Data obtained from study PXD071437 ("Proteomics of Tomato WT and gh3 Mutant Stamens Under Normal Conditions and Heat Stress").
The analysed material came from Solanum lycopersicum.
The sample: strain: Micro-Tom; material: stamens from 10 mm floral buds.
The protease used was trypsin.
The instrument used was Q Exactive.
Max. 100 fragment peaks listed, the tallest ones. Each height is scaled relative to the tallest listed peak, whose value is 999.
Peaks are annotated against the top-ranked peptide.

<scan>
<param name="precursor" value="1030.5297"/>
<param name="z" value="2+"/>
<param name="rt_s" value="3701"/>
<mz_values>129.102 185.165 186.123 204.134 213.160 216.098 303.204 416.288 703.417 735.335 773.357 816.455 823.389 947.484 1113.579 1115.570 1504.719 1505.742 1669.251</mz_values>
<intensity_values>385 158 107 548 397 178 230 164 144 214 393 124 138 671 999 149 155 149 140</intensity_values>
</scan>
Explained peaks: y2 +GK at 204.134, y3 +V at 303.204, y4 +L at 416.288, y8 at 816.455, y11 +PAE at 1113.579, y14 +FED at 1504.719, b2 +LV at 213.160, b6 at 703.417, b8 +ED at 947.484, b10 +PA at 1115.570, b14++ at 773.357, y1-H2O at 129.102, y2-H2O at 186.123, a2 at 185.165, int. SQ at 216.098
Shortlist:
1. LVSQKFEDPAEGEDVLVGK | 99%
Modifications: none
Formula: C91H146N22O32
Theoretical neutral mass: 2059.0474 Da
Matched intensity: 88%
Backbone bonds with an ion: 10 of 18
Precursor neutral mass: 2059.045 Da
Order taken from the database: L1-V2, S3-K5, E7-D8, P9-A10, G12-D14, G18-K19